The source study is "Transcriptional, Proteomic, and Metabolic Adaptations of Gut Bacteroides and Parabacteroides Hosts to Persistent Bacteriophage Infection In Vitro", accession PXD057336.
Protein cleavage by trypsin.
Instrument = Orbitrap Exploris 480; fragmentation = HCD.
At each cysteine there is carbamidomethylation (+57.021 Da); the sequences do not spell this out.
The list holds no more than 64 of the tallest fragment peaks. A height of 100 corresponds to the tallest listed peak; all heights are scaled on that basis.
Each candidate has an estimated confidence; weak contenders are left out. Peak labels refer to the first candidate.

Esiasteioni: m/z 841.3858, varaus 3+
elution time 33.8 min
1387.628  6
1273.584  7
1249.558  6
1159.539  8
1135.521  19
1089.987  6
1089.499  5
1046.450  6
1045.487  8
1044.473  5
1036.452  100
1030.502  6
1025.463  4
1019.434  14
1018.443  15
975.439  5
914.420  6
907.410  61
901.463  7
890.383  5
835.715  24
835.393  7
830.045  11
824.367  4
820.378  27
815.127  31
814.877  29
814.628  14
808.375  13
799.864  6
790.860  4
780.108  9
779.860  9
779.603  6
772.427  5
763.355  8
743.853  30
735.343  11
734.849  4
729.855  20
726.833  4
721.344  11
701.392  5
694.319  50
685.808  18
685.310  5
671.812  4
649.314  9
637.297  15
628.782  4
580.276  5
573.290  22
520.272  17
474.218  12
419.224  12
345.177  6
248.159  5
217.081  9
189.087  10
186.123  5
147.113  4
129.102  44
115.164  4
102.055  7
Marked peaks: 147.113 [y1], 248.159 [y2], 419.224 [y4], 520.272 [y5], 649.314 [y6], 763.355 [y7], 820.378 [y8], 907.410 [y9], 1036.452 [y10], 1135.521 [y11], 1249.558 [y12], 975.439 [y18^2], 1089.499 [y20^2], 217.081 [b2], 345.177 [b3], 474.218 [b4], 573.290 [b5], 772.427 [b7], 901.463 [b8], 1030.502 [b9], 1159.539 [b10], 580.276 [b10^2], 1273.584 [b11], 637.297 [b11^2], 1387.628 [b12], 694.319 [b12^2], 743.853 [b13^2], 808.375 [b14^2], 129.102 [y1-18], 890.383 [y9-17], 1018.443 [y10-18], 1019.434 [y10-17], 628.782 [b11-17^2], 685.310 [b12-18^2], 685.808 [b12-17^2], 734.849 [b13-18^2], 735.343 [b13-17^2], 799.864 [b14-17^2], 189.087 [a2], 835.715 [parent-17^3], 102.055 [imm. E]
Candidate: SEKEVKAEEENNVESGNETGNTK (confident, 99%)
Modified residues: none
Molecular formula: C100H164N30O46
Mass error: -2.4 ppm
Intensity explained: 75%
Cleavages seen: 19 of 22
Precursor neutral mass: 2521.136 Da